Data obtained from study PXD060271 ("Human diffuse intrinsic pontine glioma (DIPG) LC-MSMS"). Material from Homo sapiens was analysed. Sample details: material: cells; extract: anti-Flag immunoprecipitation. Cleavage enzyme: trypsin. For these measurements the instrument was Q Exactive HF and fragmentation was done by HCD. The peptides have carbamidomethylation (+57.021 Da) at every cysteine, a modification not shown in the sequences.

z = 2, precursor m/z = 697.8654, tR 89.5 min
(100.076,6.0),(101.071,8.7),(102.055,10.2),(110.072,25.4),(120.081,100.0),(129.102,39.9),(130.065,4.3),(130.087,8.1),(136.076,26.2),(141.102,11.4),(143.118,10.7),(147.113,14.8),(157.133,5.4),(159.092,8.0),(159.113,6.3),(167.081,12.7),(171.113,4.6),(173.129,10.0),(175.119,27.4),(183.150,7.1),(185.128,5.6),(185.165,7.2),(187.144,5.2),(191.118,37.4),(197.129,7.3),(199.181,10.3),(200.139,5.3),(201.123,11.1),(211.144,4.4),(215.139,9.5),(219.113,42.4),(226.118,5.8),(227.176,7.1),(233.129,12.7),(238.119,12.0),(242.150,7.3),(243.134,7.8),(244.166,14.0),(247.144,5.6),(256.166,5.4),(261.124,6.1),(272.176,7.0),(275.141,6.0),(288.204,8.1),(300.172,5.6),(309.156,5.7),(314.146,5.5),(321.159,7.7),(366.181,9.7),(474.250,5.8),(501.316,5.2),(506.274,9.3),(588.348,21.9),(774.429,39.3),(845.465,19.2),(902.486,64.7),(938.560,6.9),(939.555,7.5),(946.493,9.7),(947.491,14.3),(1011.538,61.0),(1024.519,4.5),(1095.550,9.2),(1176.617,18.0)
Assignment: no peptide assigned